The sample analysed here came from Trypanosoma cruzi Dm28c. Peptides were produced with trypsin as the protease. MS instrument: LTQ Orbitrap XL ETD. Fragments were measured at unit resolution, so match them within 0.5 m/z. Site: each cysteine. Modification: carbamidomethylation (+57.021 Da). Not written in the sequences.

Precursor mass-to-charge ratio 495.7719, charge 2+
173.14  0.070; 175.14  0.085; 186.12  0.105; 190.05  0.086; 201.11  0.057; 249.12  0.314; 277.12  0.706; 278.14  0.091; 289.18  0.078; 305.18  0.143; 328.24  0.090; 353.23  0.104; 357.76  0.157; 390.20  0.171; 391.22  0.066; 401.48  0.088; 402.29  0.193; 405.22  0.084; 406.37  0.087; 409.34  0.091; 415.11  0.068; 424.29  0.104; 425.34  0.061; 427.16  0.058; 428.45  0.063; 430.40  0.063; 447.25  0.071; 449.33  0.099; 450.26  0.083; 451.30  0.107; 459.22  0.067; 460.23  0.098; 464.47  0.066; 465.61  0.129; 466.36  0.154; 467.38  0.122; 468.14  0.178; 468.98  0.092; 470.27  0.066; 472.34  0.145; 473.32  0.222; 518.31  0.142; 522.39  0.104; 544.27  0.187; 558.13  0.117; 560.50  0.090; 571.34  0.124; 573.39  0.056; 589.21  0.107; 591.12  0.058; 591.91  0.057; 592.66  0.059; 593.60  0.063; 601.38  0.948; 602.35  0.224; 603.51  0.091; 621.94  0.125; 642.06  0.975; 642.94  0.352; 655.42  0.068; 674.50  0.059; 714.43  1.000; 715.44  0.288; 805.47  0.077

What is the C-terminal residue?
Arginine (R).

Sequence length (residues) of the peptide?
Its length is 9 residues.

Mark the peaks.
y1 = 175.14 | a2 = 249.12 | b2 = 277.12 | y2 = 289.18 | y7^2 = 357.76 | b3 = 390.20 | y3 = 402.29 | b4 = 447.25 | y4 = 473.32 | b5 = 518.31 | y5 = 544.27 | b6-H2O = 571.34 | b6 = 589.21 | y6 = 601.38 | y6 13C = 602.35 | y7 = 714.43 | y7 13C = 715.44

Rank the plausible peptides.
FEIGAALNR
Probability: 99%
Also possible: -

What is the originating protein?
Mitochondrial RNA binding complex 1 subunit (TCDM_03925, V5BHU4), residues 642 to 650.

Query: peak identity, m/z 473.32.
The peak at m/z 473.32 is y4: the last 4 residues (ALNR), charge 1+.